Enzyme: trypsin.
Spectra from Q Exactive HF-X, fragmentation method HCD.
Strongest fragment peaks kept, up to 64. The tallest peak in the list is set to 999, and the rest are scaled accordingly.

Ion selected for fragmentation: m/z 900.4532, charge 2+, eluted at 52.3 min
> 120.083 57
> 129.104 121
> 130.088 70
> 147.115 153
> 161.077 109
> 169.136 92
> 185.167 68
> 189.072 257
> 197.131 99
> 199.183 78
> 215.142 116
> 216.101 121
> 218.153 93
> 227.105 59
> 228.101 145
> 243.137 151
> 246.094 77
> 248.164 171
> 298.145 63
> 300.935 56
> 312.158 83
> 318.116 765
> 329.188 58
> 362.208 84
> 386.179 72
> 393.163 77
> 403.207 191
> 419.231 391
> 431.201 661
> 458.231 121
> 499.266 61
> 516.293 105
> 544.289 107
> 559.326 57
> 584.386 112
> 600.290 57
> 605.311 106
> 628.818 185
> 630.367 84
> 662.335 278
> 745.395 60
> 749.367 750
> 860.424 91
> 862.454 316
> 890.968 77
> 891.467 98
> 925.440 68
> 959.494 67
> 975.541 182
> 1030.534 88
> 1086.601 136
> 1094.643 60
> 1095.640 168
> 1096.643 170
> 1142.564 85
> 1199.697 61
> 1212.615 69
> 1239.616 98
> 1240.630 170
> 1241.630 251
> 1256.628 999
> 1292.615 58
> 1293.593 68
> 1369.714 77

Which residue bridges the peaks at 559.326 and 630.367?
Between the peaks lies a gap of 71.041, matching alanine (A), for which the residue mass is 71.037.

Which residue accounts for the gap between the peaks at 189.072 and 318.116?
That is a gap of 129.044, so it matches glutamate (E) (residue mass 129.043).

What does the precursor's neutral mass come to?
1798.892 Da = 2 × (m/z − 1.00728).

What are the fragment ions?
129.104,y1-H2O
130.088,y1-NH3
147.115,y1
161.077,a2
189.072,b2
218.153,y2
298.145,PEA internal
318.116,b3
403.207,a4
431.201,b4
516.293,a5
544.289,b5
559.326,y5
628.818,y12^2
630.367,y6
745.395,y7
860.424,y8
959.494,y9
1030.534,y10
1256.628,y12
1369.714,y13

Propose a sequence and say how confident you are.
GMEIIPEAVDDANINAK - 90%

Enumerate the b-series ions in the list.
b2, b3, b4 and b5.

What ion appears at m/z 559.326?
Assignment for m/z 559.326: y5, i.e. the last 5 residues (NINAK), charge 1+.

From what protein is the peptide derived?
23S rRNA (Uracil(1939)-C(5))-methyltransferase RlmD (rlmD, A0AB35G1U5, Leuconostoc gelidum), residues 378 to 394 (not unique: other genes encoding it, 2).

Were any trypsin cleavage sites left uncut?
None present.